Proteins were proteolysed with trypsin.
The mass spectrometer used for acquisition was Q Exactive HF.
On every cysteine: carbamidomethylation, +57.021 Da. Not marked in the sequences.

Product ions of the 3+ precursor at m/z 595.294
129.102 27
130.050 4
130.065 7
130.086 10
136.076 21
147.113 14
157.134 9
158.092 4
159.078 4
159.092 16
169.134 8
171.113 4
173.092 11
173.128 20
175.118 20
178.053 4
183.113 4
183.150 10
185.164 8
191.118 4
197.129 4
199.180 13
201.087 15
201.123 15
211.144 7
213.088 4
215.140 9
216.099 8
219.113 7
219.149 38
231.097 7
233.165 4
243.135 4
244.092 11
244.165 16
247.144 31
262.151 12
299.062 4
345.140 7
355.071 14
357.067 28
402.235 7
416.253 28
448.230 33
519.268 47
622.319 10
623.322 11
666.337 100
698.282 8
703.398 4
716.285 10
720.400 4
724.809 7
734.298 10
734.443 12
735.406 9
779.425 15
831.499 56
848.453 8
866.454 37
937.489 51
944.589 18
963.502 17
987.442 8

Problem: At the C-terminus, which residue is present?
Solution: Arginine, symbol R.

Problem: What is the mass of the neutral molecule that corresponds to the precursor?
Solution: 1782.860 Da, where the mass equals 3 times (m/z − 1.00728).

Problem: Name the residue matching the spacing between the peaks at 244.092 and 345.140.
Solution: That is a gap of 101.048, so it matches threonine (T) (residue mass 101.048).

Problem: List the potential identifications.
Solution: GGETSTNSIASIFAWSR
How sure: 99%

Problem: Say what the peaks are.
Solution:
ion	m/z
y5	666.337
y8	937.489
y4	519.268
y7	866.454
y3	448.230
y1	175.118
int. SI-CO	173.128
imm(W)	159.092
int. SI	201.123
y6	779.425
y2	262.151
b3	244.092
b8-H2O	716.285
b8	734.298
a3	216.099
b11-H2O	987.442
b4	345.140
int. FA	219.113
int. ET	231.097
int. SI-H2O	183.113
int. FA-CO	191.118
int. AS	159.078
y1-NH3	158.092
int. ET-H2O	213.088

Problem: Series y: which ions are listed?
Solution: y1, y2, y3, y4, y5, y6, y7 and y8.

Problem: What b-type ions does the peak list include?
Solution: b3, b4 and b8.

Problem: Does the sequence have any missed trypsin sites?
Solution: Zero missed sites.

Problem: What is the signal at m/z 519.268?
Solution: For m/z 519.268, the assignment is y4: the last 4 residues (AWSR), charge 1+.